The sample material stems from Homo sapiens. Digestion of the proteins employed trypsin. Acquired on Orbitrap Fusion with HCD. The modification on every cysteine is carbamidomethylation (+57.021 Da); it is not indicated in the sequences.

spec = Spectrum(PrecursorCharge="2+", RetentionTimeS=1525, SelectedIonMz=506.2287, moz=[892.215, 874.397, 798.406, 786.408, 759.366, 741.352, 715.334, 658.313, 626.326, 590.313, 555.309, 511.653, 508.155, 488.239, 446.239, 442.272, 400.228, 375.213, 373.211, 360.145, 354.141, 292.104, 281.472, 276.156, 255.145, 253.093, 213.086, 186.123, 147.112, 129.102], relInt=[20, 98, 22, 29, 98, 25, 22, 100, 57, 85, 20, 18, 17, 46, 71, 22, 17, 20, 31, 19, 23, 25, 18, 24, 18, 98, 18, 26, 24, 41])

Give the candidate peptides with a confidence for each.
#1 HDTPDSSPR [99%]

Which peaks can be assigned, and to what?
int(PD) 213.086, b2 253.093, y2-NH3 255.145, b3 354.141, y4 446.239, y6 658.313, y7-H2O 741.352, y7 759.366, y8 874.397

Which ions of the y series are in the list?
y4, y6, y7 and y8.

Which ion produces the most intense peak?
The ion y6 accounts for m/z 658.313: the last 6 residues (PDSSPR), charge 1+.